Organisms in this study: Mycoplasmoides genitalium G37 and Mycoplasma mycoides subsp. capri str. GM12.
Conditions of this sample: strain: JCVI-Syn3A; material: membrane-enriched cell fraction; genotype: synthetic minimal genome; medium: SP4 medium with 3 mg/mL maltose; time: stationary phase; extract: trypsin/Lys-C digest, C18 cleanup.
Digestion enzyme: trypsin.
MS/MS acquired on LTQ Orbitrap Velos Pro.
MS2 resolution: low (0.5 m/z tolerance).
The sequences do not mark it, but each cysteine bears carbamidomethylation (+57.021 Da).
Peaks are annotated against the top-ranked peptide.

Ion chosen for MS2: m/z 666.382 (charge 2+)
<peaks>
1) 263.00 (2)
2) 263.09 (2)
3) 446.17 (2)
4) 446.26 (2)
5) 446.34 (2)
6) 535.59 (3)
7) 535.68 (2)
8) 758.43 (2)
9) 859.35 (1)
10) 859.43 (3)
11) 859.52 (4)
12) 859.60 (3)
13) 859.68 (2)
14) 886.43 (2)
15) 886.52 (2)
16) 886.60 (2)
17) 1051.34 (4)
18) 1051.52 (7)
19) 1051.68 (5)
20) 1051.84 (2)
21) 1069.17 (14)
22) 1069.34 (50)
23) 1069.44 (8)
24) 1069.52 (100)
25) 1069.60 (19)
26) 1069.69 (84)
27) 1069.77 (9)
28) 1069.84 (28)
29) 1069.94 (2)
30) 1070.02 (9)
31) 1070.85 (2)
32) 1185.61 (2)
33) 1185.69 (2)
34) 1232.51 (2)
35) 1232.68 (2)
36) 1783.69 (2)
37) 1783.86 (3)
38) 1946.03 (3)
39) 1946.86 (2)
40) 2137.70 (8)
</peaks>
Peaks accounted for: 446.26 is y4 | 859.52 is y8 | 1069.52 is y10 +PL | 535.59 is y10^2+ | 1232.51 is y11 +Y | 263.09 is b2 +VY | 886.52 is b8 | 1185.61 is b11 +DLA | 1051.52 is y10-H2O
Leading candidate: VYPLTQALDLAK 90%
Modified residues: none | Calculated monoisotopic mass: 1330.7497 Da | Intensity explained: 31% | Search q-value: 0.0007 | From protein: Large ribosomal subunit protein uL1 (rplA, Q6MRY7) | Location: 20-31 | Residues the ladder does not order: P3-L4, T5-L8, D9-A11